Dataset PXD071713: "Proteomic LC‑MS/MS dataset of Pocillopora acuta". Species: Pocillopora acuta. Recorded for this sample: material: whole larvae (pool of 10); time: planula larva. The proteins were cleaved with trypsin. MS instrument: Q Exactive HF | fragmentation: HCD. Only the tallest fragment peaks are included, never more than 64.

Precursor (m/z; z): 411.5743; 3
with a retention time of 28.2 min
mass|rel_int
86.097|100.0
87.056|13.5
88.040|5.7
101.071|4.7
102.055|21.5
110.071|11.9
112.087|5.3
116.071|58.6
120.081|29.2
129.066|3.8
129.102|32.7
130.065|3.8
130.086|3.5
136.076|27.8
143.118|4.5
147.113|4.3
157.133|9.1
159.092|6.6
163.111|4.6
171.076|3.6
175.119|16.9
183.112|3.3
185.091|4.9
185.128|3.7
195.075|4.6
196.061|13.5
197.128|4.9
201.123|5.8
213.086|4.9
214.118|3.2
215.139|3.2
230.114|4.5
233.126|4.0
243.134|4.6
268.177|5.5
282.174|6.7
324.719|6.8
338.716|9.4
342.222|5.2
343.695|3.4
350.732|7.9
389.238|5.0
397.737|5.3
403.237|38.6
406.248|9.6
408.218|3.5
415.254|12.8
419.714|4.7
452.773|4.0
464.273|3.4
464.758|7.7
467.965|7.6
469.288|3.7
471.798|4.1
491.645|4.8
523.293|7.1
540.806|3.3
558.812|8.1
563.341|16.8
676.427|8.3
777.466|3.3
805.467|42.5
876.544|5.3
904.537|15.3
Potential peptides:
1. RHIGVIEVVNP, 99%
PTMs: none
Precursor error: -2.1 ppm
Share of listed intensity explained: 55%
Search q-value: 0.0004
From protein: Protein DD3-3 (pdam_00003549, A0A3M6V6G1)
Residues: 2073-2083
Precursor neutral mass: 1231.701 Da
Order taken from the database: R1-G4
Peak annotations:
mz,ion
116.071,y1
230.114,y2
464.273,b4
563.341,b5
282.174,b5 2+
676.427,b6
338.716,b6 2+
805.467,b7
403.237,b7 2+
904.537,b8
452.773,b8 2+
213.086,y2-NH3
389.238,b3-H2O
876.544,a8
214.118,internal VN
215.139,internal IE-CO
243.134,internal IE
86.097,imm(L/I)
87.056,imm(N)
102.055,imm(E)
110.071,imm(H)
112.087,imm(R-NH3)